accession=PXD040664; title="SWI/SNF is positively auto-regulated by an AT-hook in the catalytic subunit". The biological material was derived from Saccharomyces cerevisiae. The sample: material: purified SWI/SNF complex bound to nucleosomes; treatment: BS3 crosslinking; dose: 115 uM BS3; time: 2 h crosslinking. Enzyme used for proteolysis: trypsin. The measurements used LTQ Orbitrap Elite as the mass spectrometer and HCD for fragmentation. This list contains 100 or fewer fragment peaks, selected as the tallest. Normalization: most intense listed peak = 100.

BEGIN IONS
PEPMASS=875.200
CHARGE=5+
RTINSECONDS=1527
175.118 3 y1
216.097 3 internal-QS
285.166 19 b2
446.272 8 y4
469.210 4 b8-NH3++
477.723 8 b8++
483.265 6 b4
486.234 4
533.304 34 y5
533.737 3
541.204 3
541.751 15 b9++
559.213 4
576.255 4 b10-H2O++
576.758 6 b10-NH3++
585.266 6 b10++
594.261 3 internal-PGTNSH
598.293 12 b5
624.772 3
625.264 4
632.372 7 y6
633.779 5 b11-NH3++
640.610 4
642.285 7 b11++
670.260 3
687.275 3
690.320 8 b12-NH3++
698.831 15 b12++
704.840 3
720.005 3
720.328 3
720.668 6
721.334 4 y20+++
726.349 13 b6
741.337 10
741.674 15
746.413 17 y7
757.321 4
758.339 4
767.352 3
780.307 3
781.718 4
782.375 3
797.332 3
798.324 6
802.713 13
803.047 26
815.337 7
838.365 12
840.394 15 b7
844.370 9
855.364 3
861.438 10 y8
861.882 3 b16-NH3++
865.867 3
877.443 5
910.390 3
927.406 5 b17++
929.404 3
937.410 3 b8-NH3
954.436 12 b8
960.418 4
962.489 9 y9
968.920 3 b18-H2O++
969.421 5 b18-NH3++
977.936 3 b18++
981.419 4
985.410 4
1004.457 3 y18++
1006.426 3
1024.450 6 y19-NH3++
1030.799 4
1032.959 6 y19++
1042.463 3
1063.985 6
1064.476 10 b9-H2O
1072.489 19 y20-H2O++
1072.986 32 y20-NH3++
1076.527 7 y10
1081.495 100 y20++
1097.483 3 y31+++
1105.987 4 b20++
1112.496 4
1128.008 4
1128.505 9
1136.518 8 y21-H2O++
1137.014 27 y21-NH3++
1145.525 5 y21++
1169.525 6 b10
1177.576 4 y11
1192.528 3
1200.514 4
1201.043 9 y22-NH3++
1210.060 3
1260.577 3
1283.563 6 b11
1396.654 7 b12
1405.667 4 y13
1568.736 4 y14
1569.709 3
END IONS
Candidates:
#1 RQPTDQNNQSNLN(+0.98)GGNNTQQPGTNSHYNNTNTDNVSGLTR (prob. 60%)
#2 RQPTDQNNQSNLNGGNN(+0.98)TQQPGTNSHYNNTNTDNVSGLTR (prob. 15%)
#3 RQPTDQNNQSNLNGGN(+0.98)NTQQPGTNSHYNNTNTDNVSGLTR (prob. 15%)
These differ only in where the modification sits.
From protein: Transcription regulatory protein SNF2 (SNF2, P22082); Species: Saccharomyces cerevisiae; Neutral mass: 4370.964 Da